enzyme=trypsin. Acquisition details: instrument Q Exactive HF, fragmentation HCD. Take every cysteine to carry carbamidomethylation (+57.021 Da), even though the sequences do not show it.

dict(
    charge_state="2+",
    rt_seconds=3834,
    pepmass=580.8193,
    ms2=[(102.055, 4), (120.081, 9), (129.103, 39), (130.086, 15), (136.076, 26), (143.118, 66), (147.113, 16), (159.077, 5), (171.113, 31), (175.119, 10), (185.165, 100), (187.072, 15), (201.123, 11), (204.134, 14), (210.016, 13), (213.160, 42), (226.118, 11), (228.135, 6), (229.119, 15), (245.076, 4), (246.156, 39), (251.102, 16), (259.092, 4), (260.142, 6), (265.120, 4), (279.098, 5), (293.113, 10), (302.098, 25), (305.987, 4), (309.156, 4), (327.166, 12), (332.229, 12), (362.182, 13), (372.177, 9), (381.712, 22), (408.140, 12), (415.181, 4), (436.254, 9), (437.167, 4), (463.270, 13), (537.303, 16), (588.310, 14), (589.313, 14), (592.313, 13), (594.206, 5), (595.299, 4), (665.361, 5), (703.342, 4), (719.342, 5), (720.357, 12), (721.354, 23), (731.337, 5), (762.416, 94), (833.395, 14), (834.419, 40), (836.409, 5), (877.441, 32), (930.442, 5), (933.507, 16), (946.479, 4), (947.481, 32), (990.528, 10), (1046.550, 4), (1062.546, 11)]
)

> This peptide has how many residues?
Length: 11 residues.

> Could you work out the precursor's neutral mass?
First m/z − 1.00728, then × 2: 1159.624 Da.

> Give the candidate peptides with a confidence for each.
GLIDPQTFAAK
P(correct): 0.99
Other possibilities: none

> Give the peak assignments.
F immonium 120.08 | y1-H2O 129.10 | y1-NH3 130.09 | a2 143.12 | y1 147.11 | b2 171.11 | y2-NH3 201.12 | int PQT-H2O 309.16 | int PQT 327.17 | y7++ 381.71 | y4 436.25 | y5 537.30 | y6 665.36 | y7 762.42 | y8 877.44 | y9 990.53
Likely interfering peptide: VLGEDYEVLEEMKGK/3 at m/z 580.29, with y2 204.13 | b2 213.16 | y3 332.23 | y4 463.27 | y5 592.31 | y6 721.35 | y8 933.51 | y9 1062.55